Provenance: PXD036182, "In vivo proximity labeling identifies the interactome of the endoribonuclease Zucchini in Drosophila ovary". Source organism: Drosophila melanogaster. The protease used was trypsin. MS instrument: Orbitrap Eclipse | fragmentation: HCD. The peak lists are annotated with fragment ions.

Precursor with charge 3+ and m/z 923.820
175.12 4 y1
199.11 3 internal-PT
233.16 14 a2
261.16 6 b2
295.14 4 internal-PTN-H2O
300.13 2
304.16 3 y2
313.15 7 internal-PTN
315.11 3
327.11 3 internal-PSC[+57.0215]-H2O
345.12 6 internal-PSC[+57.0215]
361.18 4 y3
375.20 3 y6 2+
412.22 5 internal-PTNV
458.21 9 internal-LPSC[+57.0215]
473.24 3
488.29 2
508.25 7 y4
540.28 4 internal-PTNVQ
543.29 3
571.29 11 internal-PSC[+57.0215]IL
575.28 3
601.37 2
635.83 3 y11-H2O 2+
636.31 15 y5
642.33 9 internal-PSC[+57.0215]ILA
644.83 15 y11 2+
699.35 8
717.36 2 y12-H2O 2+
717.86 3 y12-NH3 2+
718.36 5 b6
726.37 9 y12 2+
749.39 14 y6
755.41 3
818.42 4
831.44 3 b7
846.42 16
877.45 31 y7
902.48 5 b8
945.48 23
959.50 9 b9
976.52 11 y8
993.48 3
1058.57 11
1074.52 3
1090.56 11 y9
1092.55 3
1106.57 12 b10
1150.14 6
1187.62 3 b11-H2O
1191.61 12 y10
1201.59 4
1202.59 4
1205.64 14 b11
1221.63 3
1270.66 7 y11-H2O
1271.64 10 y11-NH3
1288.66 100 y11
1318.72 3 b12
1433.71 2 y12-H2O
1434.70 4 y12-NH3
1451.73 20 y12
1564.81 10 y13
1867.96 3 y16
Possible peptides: {"FLPSC[+57.0215]ILAGFVIYPTNVQIQFGER": "99%"}
Chemical formula: C130H197N31O34S
Neutral mass: 2768.438 Da